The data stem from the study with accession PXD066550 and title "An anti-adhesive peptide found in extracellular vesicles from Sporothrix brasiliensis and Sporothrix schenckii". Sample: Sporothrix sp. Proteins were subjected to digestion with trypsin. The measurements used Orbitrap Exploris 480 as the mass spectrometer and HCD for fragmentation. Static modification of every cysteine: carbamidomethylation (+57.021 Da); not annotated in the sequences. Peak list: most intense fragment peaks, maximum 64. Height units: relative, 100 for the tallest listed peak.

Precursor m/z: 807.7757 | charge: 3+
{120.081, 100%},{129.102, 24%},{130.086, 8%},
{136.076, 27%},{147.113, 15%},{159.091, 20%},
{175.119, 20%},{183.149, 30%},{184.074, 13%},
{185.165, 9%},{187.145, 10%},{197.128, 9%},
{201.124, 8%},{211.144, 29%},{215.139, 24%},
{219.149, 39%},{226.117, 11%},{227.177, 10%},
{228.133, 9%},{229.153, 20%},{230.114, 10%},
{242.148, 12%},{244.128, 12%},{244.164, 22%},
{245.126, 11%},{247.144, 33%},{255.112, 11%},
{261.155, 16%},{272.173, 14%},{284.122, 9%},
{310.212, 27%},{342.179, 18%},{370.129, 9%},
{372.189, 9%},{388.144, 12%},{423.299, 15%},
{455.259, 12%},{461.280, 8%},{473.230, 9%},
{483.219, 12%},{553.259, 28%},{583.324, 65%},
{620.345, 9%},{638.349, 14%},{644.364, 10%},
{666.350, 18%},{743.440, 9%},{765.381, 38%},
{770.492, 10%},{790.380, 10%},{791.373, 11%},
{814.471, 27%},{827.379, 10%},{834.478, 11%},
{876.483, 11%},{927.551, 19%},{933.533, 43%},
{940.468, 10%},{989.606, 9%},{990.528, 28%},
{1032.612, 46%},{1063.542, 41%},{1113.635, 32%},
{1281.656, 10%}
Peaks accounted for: 147.113 (y1), 261.155 (y2), 553.259 (y4), 666.350 (y5), 876.483 (y7), 990.528 (y9), 1281.656 (y12), 247.144 (b2), 461.280 (b4), 770.492 (b7), 129.102 (y1-18), 130.086 (y1-17), 244.128 (y2-17), 372.189 (y3-18), 219.149 (a2), 310.212 (internal PIV), 423.299 (internal PIVI), 120.081 (imm F), 136.076 (imm Y)
Best candidate: FVLTPIVIQEGSFGGPIIYENK, highly likely
Precursor mass error: +2.5 ppm
Precursor neutral mass: 2420.305 Da
Order not fixed by the main ion series: F1-V2, L3-T4, P5-V7, I8-E10, G11-F13, P16-I17, Y19-E20